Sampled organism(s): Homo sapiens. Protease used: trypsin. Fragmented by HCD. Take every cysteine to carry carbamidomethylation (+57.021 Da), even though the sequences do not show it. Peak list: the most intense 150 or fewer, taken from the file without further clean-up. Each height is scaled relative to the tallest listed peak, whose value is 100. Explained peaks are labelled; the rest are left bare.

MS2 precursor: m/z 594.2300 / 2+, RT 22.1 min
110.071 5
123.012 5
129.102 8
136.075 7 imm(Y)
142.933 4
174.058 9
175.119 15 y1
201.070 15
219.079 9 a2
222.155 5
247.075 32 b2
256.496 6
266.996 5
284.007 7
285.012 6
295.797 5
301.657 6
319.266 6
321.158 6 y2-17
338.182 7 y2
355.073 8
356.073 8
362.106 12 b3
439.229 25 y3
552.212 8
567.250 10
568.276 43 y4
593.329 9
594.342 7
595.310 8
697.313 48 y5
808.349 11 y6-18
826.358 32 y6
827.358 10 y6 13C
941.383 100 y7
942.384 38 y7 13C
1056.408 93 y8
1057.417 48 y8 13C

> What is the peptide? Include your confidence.
MDDEEETYR, 99%